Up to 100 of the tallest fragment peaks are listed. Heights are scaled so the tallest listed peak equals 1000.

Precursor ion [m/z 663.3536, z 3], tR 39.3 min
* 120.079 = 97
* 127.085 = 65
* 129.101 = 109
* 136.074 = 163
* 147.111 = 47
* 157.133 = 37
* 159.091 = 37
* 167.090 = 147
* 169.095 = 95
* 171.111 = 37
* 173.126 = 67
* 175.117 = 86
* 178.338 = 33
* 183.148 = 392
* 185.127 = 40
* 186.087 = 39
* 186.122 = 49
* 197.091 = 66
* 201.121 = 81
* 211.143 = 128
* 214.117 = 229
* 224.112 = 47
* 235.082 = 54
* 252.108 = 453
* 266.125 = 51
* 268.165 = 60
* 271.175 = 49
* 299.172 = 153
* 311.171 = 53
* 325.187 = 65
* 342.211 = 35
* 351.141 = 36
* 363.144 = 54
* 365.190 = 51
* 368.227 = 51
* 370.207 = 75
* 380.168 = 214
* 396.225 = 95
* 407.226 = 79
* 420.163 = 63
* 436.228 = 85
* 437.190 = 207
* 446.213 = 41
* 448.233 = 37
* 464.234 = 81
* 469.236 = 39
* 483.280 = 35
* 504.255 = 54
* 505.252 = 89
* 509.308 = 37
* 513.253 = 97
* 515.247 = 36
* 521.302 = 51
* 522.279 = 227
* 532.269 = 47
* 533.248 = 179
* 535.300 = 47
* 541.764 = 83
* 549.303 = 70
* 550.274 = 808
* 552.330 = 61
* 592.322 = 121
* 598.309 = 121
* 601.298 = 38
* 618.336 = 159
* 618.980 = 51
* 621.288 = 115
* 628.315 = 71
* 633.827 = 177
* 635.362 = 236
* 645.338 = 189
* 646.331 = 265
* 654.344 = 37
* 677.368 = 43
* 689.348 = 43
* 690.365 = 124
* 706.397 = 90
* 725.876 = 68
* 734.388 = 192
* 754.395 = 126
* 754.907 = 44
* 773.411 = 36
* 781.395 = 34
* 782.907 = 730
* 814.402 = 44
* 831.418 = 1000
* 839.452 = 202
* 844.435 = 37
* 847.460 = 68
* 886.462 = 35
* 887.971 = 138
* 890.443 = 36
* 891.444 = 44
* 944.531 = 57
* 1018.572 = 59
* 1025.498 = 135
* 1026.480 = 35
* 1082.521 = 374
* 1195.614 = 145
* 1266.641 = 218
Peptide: VNPLGGAIALGH[+57.0215]PLGC[+57.0215]TGAR [90%]
Elemental formula: C85H142N28O25S
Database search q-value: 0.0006
Order not fixed by the main ion series: V1-N2, P13-L14, G15-A19
Fragment annotation: 175.117 -> y1, 621.288 -> y6, 831.418 -> y8, 1025.498 -> y9, 513.253 -> y9^2, 1082.521 -> y10, 541.764 -> y10^2, 1195.614 -> y11, 598.309 -> y11^2, 1266.641 -> y12, 633.827 -> y12^2, 690.365 -> y13^2, 725.876 -> y14^2, 754.395 -> y15^2, 782.907 -> y16^2, 839.452 -> y17^2, 887.971 -> y18^2, 592.322 -> y18^3, 214.117 -> b2, 311.171 -> b3, 814.402 -> y8-NH3, 504.255 -> y9-H2O^2, 533.248 -> y10-NH3^2, 197.091 -> b2-NH3, 407.226 -> b4-NH3, 186.122 -> a2, 186.087 -> int(GGA), 268.165 -> int(PLG), 299.172 -> int(LGGA), 325.187 -> int(NPL), 396.225 -> int(PLGGA), 436.228 -> int(ALGH[+57.0215]), 509.308 -> int(PLGGAI)

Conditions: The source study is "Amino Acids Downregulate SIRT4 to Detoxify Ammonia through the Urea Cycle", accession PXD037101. Species sampled: Mus musculus. Experimental condition: material: liver; extract: carbamyl-lysine peptide immunoenrichment. The peptides come from proteins digested with trypsin. Peptides were fragmented with HCD and the spectra were recorded on Orbitrap Fusion Lumos.